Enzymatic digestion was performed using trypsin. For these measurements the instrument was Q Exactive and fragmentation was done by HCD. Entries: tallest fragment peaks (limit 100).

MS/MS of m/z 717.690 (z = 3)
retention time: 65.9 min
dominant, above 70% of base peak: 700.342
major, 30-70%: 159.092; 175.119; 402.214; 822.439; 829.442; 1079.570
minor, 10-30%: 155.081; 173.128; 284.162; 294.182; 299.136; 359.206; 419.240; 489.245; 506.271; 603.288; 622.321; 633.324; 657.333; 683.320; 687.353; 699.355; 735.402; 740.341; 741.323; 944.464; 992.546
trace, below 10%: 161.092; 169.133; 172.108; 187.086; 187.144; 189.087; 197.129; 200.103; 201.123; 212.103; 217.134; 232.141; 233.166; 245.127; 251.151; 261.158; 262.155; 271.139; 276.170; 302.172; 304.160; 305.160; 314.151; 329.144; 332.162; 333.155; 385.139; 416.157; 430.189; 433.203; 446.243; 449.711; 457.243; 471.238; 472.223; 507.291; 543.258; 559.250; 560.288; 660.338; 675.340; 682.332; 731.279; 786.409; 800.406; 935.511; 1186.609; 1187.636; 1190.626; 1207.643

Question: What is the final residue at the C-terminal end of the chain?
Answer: Lysine, i.e. K.

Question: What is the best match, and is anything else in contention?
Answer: QADSNK[GG]WQSGLSIDNVFK
How sure: 0.99
Other possibilities: none

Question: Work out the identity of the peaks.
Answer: y2 294.18 | y3 2+ 197.13 | y4 507.29 | y5 622.32 | y6 735.40 | y7 822.44 | y8 935.51 | y9 992.55 | y10 1079.57 | y11 1207.64 | b2 200.10 | y2-H2O 276.17 | y6-H2O 2+ 359.21 | y11-NH3 1190.63 | b4-NH3 385.14 | b6-H2O 740.34 | b6-NH3 741.32 | a2 172.11 | internal DNV 329.14 | internal DSNK[GG] 559.25 | immonium W 159.09

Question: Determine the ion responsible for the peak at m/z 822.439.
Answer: m/z 822.439 is assigned as y7, that is, the last 7 residues (SIDNVFK), charge 1+.

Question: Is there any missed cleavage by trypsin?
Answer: It has none.

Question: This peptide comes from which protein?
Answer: Fidgetin-like protein 1 (Fignl1, Q8BPY9), residues 101 to 118.